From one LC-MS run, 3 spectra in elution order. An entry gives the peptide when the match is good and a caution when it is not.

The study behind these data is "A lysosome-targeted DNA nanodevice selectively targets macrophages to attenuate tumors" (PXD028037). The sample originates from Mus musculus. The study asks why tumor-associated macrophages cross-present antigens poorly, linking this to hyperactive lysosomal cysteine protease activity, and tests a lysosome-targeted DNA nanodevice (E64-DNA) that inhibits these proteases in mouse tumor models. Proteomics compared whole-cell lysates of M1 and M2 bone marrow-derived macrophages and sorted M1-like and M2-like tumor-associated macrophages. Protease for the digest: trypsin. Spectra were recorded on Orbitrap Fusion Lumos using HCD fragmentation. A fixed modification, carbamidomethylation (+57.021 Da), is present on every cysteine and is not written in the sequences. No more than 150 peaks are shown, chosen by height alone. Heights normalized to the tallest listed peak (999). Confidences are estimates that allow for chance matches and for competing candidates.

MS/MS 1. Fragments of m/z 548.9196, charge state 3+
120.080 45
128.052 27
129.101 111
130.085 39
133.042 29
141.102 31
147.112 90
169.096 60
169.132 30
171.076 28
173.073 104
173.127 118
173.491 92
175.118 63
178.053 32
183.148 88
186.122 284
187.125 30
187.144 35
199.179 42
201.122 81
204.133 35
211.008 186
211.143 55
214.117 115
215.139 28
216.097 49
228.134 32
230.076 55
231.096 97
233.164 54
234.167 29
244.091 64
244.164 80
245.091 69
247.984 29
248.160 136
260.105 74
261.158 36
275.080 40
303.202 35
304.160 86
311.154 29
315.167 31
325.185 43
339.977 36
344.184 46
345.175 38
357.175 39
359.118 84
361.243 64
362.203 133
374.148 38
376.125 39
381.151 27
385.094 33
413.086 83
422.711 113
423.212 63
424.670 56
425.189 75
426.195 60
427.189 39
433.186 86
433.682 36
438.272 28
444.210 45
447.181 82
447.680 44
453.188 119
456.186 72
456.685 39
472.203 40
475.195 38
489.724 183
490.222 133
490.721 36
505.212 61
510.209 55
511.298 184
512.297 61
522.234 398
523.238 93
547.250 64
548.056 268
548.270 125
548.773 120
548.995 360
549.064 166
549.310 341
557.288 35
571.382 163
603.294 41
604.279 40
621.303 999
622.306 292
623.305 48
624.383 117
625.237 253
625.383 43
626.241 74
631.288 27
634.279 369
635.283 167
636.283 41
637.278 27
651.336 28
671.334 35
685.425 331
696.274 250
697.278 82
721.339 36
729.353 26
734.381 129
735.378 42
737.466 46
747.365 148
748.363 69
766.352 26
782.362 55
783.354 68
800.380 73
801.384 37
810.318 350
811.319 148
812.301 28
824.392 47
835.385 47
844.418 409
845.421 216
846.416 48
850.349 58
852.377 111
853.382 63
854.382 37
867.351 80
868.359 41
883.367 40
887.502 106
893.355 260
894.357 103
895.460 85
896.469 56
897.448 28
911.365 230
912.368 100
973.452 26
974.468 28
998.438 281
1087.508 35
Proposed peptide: FN(-nh3)AHGDANTIVCNTK
How sure: 70%
Not ruled out: -
Ions assigned:
immonium F: 120.080
y1-H2O+: 129.101
y1-NH3+: 130.085
immonium C(cam): 133.042
y1+: 147.112
internal GDA: 244.091
b2+: 245.091
y2+: 248.160
y5++: 311.154
y3-NH3+: 345.175
y3+: 362.203
internal VCN: 374.148
internal CNT: 376.125
internal AHGD: 381.151
b9-H2O++: 447.181
b9-H2O++ isotope: 447.680
b4+: 453.188
b9++: 456.186
b9++ isotope: 456.685
internal VCNT: 475.195
y4-NH3+: 505.212
b5+: 510.209
y4+: 522.234
y4+ isotope: 523.238
y5-H2O+: 603.294
y5-NH3+: 604.279
y5+: 621.303
y5+ isotope: 622.306
y5+ 2nd isotope: 623.305
b6+: 625.237
b6+ isotope: 626.241
b7+: 696.274
b7+ isotope: 697.278
y6+: 734.381
y6+ isotope: 735.378
b8+: 810.318
b8+ isotope: 811.319
a9+: 883.367
b9-H2O+: 893.355
b9-H2O+ isotope: 894.357
b9+: 911.365
b9+ isotope: 912.368

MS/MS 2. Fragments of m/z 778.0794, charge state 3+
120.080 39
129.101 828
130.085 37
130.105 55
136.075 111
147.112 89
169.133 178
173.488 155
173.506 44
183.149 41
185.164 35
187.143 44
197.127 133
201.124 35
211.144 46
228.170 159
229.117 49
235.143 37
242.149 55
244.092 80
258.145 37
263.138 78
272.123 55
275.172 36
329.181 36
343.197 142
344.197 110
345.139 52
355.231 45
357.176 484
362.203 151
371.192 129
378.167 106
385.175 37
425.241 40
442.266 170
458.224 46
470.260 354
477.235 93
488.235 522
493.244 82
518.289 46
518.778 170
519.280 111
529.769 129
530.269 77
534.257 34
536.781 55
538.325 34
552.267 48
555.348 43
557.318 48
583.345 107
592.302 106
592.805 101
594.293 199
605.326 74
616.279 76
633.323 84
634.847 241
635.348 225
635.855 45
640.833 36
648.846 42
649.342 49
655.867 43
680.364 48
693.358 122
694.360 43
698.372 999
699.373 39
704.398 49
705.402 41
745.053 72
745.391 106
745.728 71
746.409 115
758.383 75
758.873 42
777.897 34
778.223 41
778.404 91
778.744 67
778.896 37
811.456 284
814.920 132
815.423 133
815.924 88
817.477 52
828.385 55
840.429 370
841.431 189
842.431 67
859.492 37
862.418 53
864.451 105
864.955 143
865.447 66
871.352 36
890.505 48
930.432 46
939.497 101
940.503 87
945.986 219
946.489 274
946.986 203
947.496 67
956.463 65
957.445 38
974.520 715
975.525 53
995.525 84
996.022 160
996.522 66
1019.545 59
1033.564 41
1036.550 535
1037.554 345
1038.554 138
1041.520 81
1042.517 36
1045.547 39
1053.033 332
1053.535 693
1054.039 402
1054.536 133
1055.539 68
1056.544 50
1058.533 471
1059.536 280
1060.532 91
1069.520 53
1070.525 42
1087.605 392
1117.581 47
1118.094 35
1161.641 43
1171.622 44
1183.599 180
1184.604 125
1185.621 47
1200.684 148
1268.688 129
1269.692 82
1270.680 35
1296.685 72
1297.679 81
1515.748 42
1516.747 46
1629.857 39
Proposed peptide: VKDVYVITDQIPVFVTMSQK + a sodium ion in place of a proton (+21.982 Da) (site open)
How sure: 90%
Not ruled out: -
Protein: Transmembrane glycoprotein NMB (Gpnmb, Q99P91) | Position in protein: 226-245 | Organism: Mus musculus
Ions assigned:
immonium F: 120.080
y1-H2O+: 129.101
y1-NH3+: 130.085
y1-H2O+ isotope: 130.105
immonium Y: 136.075
y1+: 147.112
b2-NH3+: 211.144
b2+: 228.170
y2-NH3+: 258.145
y2+: 275.172
b3+: 343.197
internal PVF: 344.197
y3+: 362.203
internal DVY: 378.167
b4-NH3+: 425.241
b4+: 442.266
internal DVYV: 477.235
y4+: 493.244
y9++: 518.778
y9++ isotope: 519.280
b10++: 592.302
b10++ isotope: 592.805
y5+: 594.293
b5+: 605.326
b11++: 648.846
b11++ isotope: 649.342
y6+: 693.358
y6+ isotope: 694.360
b6+: 704.398
b6+ isotope: 705.402
y19+++: 745.053
y19+++ isotope: 745.391
y19+++ 2nd isotope: 745.728
y13++: 758.383
y14++: 814.920
y14++ isotope: 815.423
y14++ 2nd isotope: 815.924
b7+: 817.477
y7+: 840.429
y7+ isotope: 841.431
y7+ 2nd isotope: 842.431
y15++: 864.451
y15++ isotope: 864.955
y8+: 939.497
y8+ isotope: 940.503
y16++: 945.986
y16++ isotope: 946.489
y16++ 2nd isotope: 946.986
y16++ 3rd isotope: 947.496
y17++: 995.525
y17++ isotope: 996.022
y17++ 2nd isotope: 996.522
y9+: 1036.550
y9+ isotope: 1037.554
y9+ 2nd isotope: 1038.554
y18++: 1053.033
y18++ isotope: 1053.535
y18++ 2nd isotope: 1054.039
y18++ 3rd isotope: 1054.536
b10+: 1183.599
b10+ isotope: 1184.604
a11+: 1268.688
a11+ isotope: 1269.692
b11+: 1296.685
b11+ isotope: 1297.679
y13+: 1515.748
y13+ isotope: 1516.747

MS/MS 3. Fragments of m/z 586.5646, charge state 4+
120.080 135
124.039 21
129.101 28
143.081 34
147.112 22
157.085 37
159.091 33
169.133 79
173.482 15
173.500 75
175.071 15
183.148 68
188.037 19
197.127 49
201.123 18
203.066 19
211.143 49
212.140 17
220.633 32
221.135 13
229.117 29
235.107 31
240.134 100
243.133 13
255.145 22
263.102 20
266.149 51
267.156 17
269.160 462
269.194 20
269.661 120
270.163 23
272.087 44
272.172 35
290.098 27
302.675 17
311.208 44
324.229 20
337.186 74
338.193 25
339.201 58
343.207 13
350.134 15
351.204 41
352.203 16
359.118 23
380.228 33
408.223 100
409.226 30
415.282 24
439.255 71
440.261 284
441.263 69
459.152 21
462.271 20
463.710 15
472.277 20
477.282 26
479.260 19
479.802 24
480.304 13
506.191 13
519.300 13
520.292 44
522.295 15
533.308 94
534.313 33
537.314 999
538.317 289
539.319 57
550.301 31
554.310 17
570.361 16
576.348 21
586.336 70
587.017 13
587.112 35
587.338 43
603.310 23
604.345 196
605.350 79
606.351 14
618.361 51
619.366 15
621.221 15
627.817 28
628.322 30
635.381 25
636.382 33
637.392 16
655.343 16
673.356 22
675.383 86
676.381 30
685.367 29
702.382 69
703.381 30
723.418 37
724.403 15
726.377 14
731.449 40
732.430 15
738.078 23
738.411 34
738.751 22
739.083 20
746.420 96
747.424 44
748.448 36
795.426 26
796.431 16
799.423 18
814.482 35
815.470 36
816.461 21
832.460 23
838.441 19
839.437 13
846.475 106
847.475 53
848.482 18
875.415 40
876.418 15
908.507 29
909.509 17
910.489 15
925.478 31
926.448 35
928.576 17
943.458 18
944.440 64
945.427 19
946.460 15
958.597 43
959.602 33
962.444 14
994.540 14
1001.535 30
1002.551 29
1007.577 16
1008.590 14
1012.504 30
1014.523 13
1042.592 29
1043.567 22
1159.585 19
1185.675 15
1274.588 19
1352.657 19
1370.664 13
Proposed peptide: AAPVPPAAAPLLDFSSDSVPPAPR
How sure: 99%
Not ruled out: -
Modified residues: none | Chemical formula: C107H167N27O32 | Calculated monoisotopic mass: 2342.2270 Da | Precursor mass error: +1.0 ppm | Intensity explained: 67% | Protein: Reticulon-4 (Rtn4, Q99P72) | Position in protein: 66-89 | Organism: Mus musculus | Residues the ladder does not order: P10-L12, P23-R24
Ions assigned:
immonium F: 120.080
b2+: 143.081
internal PV-CO: 169.133
internal SS: 175.071
internal PL-CO: 183.148
internal PV: 197.127
internal LD-CO: 201.123
internal SD: 203.066
internal PL: 211.143
a3+: 212.140
y4++: 220.633
y4++ isotope: 221.135
internal LD: 229.117
internal FS: 235.107
b3+: 240.134
y2-NH3+: 255.145
internal DF: 263.102
internal PPA: 266.149
y5++: 269.160
y5++ isotope: 269.661
y5++ 2nd isotope: 270.163
internal SSD-H2O: 272.087
y2+: 272.172
internal SSD: 290.098
a4+: 311.208
internal PLL: 324.229
internal PPAA: 337.186
internal PPAA isotope: 338.193
b4+: 339.201
y3+: 343.207
internal DFS: 350.134
internal PPAAA: 408.223
internal PPAAA isotope: 409.226
internal PLLD: 439.255
y4+: 440.261
y4+ isotope: 441.263
internal PVPPA: 462.271
y5-NH3+: 520.292
b6+: 533.308
b6+ isotope: 534.313
y5+: 537.314
y5+ isotope: 538.317
y5+ 2nd isotope: 539.319
a7+: 576.348
b7+: 604.345
b7+ isotope: 605.350
b7+ 2nd isotope: 606.351
y6+: 636.382
internal PLLDFS: 673.356
b8+: 675.383
b8+ isotope: 676.381
y7+: 723.418
b9+: 746.420
b9+ isotope: 747.424
y15++: 799.423
y8+: 838.441
y8+ isotope: 839.437
y9+: 925.478
y10+: 1012.504
y11+: 1159.585
y12+: 1274.588
y13-NH3+: 1370.664